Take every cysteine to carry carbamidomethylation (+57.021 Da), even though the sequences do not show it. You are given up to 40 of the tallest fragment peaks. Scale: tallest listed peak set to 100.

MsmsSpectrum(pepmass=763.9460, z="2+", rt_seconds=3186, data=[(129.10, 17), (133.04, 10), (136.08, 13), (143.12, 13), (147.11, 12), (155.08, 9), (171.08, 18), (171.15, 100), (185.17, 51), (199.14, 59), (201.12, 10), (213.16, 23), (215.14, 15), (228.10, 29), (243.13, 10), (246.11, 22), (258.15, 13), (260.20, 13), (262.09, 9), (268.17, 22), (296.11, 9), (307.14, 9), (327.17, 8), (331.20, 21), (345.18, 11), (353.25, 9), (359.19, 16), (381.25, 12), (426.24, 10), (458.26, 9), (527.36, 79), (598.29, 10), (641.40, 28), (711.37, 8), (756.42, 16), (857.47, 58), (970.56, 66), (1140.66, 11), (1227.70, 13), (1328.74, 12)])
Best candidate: VVTSGIITDNPGLLK 99%
Mods: none
Theoretical neutral mass: 1525.8716 Da
Mass error: +3.9 ppm
Matched intensity: 74%
Cleavages seen: 10 of 14
Source protein: (R)-2-hydroxyglutaryl-CoA dehydratase subunit beta (hgdB, A0A0B7GRP3)
Residues: 235-249
Precursor neutral mass: 1525.877 Da
Fragment assignments: y1-18 129.10, y1 147.11, int. PG 155.08, a2 171.15, b2 199.14, int. VT 201.12, int. IT 215.14, int. TSG-18 228.10, int. TSG 246.11, int. SGI 258.15, y2 260.20, int. PGL 268.17, int. VTSG 345.18, int. TSGI 359.19, int. PGLL 381.25, b5-18 426.24, y5 527.36, y6 641.40, y7 756.42, y8 857.47, y9 970.56, y11 1140.66, y12 1227.70, y13 1328.74

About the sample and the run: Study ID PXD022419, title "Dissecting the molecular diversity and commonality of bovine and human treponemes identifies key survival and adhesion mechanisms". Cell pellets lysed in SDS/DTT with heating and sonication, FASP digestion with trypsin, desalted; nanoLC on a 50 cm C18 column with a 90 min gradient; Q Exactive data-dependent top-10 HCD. Experimental condition: material: cell pellet. The peptides come from proteins digested with trypsin. MS used: Q Exactive.